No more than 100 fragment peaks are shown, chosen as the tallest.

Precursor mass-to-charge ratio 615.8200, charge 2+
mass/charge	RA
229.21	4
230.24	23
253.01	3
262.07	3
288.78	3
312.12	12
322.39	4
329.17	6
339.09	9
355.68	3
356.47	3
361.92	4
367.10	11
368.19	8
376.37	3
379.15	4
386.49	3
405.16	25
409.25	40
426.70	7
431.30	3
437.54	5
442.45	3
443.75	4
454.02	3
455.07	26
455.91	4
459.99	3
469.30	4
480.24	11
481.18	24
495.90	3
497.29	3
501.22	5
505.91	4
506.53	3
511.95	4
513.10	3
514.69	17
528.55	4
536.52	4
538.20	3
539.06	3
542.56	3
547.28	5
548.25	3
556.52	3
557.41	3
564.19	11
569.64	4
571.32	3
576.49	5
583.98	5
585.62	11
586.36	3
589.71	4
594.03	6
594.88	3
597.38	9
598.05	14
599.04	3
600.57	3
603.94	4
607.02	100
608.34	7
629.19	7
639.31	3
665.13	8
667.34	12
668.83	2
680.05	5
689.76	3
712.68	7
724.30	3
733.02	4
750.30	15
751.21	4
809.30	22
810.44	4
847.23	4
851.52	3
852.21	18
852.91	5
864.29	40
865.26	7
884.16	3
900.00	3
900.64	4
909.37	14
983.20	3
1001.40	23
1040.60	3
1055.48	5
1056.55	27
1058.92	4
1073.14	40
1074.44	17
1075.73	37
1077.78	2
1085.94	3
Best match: [TMT6plex]-HNWGQGFR
Reliability: 99%
Also possible: none
PTMs: a TMT 6/10/11-plex tag on the N-terminus
Precursor error: -0.2 ppm
Intensity explained: 34%
Cleavages seen: 7 of 7
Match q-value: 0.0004
Protein: Derlin-1 (DERL1, Q9BUN8)
Protein's organism: Homo sapiens
Precursor neutral mass: 1229.625 Da
Assigned peaks: a1 at 339.09 | b1 at 367.10 | y3 at 379.15 | b2 at 481.18 | y5 at 564.19 | precursor-18^2+ at 607.02 | a3 at 639.31 | b3 at 667.34 | b4 at 724.30 | y6 at 750.30 | y6 iso1 at 751.21 | b5 at 852.21 | y7 at 864.29 | y7 iso1 at 865.26 | b6 at 909.37 | b7 at 1056.55

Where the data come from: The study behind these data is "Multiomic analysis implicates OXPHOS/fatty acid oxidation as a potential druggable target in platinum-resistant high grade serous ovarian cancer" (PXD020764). Taxon: Homo sapiens. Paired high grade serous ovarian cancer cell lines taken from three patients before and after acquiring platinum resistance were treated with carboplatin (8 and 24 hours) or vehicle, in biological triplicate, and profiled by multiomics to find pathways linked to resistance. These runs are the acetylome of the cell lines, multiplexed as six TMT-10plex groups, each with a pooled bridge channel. Sample details: material: cells; health: high grade serous ovarian cancer; extract: acetyl-lysine peptide enrichment (acetylome); multiplexed conditions: cell line pairs (platinum-sensitive and resistant), carboplatin 8 h, 24 h or vehicle, plus bridge channel. Digestion protease: trypsin. Instrument: Orbitrap Fusion, CID. Fragment tolerance: 0.5 m/z.